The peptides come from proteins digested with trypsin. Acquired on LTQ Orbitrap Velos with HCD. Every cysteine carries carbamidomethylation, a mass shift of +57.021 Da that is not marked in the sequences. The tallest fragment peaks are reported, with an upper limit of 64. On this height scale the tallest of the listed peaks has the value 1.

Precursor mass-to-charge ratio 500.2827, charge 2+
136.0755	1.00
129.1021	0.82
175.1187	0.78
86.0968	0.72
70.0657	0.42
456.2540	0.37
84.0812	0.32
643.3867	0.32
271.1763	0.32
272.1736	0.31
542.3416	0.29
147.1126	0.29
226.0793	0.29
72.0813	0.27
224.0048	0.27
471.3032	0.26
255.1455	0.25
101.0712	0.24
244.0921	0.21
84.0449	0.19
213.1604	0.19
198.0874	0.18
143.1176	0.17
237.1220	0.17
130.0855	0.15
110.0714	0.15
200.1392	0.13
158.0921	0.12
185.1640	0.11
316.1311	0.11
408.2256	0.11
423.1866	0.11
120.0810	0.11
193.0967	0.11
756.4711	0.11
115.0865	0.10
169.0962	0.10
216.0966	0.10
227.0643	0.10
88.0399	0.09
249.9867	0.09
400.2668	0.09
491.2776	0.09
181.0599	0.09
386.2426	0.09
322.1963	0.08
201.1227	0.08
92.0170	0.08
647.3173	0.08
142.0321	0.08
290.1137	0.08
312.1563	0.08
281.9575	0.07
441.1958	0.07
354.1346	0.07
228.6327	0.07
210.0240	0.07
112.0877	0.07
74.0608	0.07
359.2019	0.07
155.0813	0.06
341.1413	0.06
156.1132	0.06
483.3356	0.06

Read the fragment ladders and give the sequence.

Precursor at m/z 500.2827 and 2+, hence neutral mass 998.551 Da.

y ladder (C-terminus first), start = water + proton (19.018):
y1 175.1187: +156.1009 = R
y2 272.1736: +97.0549 = P
y3 400.2668: +128.0932 = K
y4 471.3032: +71.0364 = A
y5 542.3416: +71.0384 = A
y6 643.3867: +101.0451 = T
y7 756.4711: +113.0844 = L/I
MH+ - last y ion: 243.09 = possibly D + Q, or E + N, or G + W

From these steps alone: (243.09 Da)LTAAKPR. Leu and Ile weigh the same, so both are written L.

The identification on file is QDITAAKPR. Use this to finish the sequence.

243.09 Da is QD, whose residues add up to 243.086.
The peptide's calculated mass is 998.551 Da.

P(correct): 99%
Annotation: 70.0657 immonium P | 74.0608 immonium T | 84.0449 immonium Q-NH3 | 84.0812 immonium K-NH3 | 86.0968 immonium L/I | 88.0399 immonium D | 101.0712 a1 | 112.0877 immonium R-NH3 | 158.0921 y1-NH3 | 175.1187 y1 | 216.0966 a2 | 226.0793 b2-H2O | 227.0643 b2-NH3 | 244.0921 b2 | 255.1455 y2-NH3 | 271.1763 int(AAK) | 272.1736 y2 | 322.1963 y6 2+ | 400.2668 y3 | 441.1958 b4-NH3 | 471.3032 y4 | 491.2776 prec-H2O 2+ | 542.3416 y5 | 643.3867 y6 | 756.4711 y7